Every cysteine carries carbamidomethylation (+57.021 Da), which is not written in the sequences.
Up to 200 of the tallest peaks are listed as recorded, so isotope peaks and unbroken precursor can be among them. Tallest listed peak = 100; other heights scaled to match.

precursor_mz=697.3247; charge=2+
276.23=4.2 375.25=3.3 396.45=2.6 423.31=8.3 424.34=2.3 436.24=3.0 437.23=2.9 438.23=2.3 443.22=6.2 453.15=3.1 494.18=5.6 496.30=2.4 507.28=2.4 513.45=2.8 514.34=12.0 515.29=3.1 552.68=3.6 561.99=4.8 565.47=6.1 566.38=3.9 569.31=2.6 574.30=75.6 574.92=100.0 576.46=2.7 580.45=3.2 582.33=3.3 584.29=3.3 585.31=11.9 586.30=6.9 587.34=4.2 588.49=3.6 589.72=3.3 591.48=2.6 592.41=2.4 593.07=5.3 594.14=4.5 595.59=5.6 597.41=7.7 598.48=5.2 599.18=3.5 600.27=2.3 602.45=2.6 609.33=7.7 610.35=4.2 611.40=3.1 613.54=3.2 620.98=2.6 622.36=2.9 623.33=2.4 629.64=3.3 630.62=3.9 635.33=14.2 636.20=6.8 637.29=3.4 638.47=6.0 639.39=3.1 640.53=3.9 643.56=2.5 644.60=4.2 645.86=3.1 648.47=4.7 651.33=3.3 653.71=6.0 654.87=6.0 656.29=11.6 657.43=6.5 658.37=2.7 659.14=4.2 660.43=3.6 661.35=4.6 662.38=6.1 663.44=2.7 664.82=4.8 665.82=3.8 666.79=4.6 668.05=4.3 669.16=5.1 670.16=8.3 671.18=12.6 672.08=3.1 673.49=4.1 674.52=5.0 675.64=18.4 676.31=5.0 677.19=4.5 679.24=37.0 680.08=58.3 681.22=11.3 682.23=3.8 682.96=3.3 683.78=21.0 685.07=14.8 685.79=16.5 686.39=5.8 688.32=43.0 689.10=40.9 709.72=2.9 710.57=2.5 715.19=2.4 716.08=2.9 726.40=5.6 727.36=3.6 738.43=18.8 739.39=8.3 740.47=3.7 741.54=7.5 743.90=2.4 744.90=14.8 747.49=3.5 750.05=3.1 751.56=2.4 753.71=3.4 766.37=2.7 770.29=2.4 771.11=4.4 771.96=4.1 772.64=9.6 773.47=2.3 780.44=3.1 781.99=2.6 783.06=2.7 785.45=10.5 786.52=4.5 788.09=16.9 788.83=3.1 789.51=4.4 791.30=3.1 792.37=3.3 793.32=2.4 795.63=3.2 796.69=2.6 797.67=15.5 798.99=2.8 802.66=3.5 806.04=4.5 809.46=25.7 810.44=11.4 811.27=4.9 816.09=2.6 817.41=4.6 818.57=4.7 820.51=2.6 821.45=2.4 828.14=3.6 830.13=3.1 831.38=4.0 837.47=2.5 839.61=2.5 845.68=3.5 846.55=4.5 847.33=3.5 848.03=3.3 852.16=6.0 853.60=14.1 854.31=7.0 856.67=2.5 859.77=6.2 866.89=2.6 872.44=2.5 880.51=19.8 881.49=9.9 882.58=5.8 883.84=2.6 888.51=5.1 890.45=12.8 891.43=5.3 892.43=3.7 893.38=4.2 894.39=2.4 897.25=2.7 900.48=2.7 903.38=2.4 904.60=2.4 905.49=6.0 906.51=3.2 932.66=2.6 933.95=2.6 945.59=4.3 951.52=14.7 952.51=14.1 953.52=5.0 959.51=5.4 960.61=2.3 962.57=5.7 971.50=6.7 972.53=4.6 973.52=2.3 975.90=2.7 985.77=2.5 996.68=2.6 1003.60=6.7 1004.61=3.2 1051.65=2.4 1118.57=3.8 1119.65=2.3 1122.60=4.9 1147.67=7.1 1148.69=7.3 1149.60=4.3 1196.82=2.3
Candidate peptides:
  DMPVAAAEDAFTR (confidence 99%)
Molecular formula: C59H92N16O21S; Error: +0.3 ppm; Backbone bonds with an ion: 9 of 12; Protein: MIF4G domain-containing protein (CHLRE_17g729250v5, A0A2K3CQV6); Species: Chlamydomonas reinhardtii
Fragment annotation: 276.23 -> y2, 423.31 -> y3, 424.34 -> y3 isotope, 443.22 -> b4, 496.30 -> b5-H2O, 514.34 -> b5, 515.29 -> b5 isotope, 574.30 -> y11++, 585.31 -> b6, 609.33 -> y5, 656.29 -> b7, 657.43 -> b7 isotope, 688.32 -> p-H2O++, 738.43 -> y6, 739.39 -> y6 isotope, 785.45 -> b8, 786.52 -> b8 isotope, 809.46 -> y7, 810.44 -> y7 isotope, 880.51 -> y8, 881.49 -> y8 isotope, 900.48 -> b9, 951.52 -> y9, 971.50 -> b10, 972.53 -> b10 isotope, 1118.57 -> b11, 1119.65 -> b11 isotope, 1147.67 -> y11

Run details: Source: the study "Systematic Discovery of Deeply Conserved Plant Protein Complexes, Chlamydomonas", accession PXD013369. Species sampled: Chlamydomonas reinhardtii. The sample: run type: fraction series; strain: UTEX 2337 (cell wall-less); material: whole cells; extract: nuclear extract (CelLytic PN kit); method: size exclusion fractionation (BioSep-SEC-s4000), Orbitrap Fusion; fraction: 27. The enzyme used for digestion was trypsin. Fragment masses are of low resolution, good to about 0.5 m/z.